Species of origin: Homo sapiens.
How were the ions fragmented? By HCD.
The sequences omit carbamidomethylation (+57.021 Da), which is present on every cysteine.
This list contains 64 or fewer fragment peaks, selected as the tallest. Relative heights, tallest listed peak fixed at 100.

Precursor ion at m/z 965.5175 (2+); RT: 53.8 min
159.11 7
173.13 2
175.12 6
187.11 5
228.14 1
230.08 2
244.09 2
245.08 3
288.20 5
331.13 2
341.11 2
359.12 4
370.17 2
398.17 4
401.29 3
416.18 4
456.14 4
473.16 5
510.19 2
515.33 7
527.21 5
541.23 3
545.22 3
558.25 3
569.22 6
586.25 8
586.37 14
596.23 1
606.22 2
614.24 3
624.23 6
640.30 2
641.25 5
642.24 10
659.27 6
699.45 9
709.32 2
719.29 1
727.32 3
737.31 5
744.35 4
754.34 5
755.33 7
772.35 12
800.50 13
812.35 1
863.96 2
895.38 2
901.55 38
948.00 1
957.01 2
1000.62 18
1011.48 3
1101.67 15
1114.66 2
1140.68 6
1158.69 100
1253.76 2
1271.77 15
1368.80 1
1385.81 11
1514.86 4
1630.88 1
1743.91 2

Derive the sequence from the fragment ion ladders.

The 2+ precursor at m/z 965.5175 corresponds to a neutral mass of 1929.020 Da.

The y-ion series, read from the C-terminus, with a start of 19.018 (water plus a proton):
y1 175.12: +156.10 = R
y2 288.20: +113.08 = L/I
y3 401.29: +113.09 = L/I
y4 515.33: +114.04 = N
y5 586.37: +71.04 = A
y6 699.45: +113.08 = L/I
y7 800.50: +101.05 = T
y8 901.55: +101.05 = T
y9 1000.62: +99.07 = V
y10 1101.67: +101.05 = T
y11 1158.69: +57.02 = G
y12 1271.77: +113.08 = L/I
y13 1385.81: +114.04 = N
y14 1514.86: +129.05 = E
Delta (MH+ - last y): 415.17 = a stretch that the mass alone does not identify

From a start of one proton (1.007), the b ions read from the N-terminal end:
b2 187.11: +186.10 = possibly S + V (order not shown)
b 416.18: +229.07 = possibly D + N (order not shown)
b 545.22: +129.04 = E
b 659.27: +114.05 = N
b 772.35: +113.08 = L/I

Combined: [186.10][229.07]ENLGTVTTLANLLR. These steps give only the mass of each gap. Mass does not tell L from I, so L stands for either.

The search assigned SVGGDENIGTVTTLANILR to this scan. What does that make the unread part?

SV accounts for the 186.10 gap (calc. 186.100).
GGD accounts for the 229.07 gap (calc. 229.070).
Whole peptide: calculated 1929.017 Da, measured 1929.020.

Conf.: very high
Ions assigned: 159.11 is a2, 175.12 is y1, 187.11 is b2, 228.14 is internal NI, 230.08 is internal GGD, 244.09 is internal EN, 245.08 is internal DE, 288.20 is y2, 341.11 is internal DEN-H2O, 359.12 is internal DEN, 398.17 is b5-H2O, 401.29 is y3, 416.18 is b5, 515.33 is y4, 527.21 is b6-H2O, 545.22 is b6, 586.37 is y5, 641.25 is b7-H2O, 642.24 is b7-NH3, 659.27 is b7, 699.45 is y6, 744.35 is a8, 754.34 is b8-H2O, 755.33 is b8-NH3, 772.35 is b8, 800.50 is y7, 812.35 is b9-NH3, 863.96 is y17-NH3²⁺, 901.55 is y8, 957.01 is precursor-NH3²⁺, 1000.62 is y9, 1011.48 is b11-H2O, 1101.67 is y10, 1140.68 is y11-H2O, 1158.69 is y11, 1253.76 is y12-H2O, 1271.77 is y12, 1385.81 is y13, 1514.86 is y14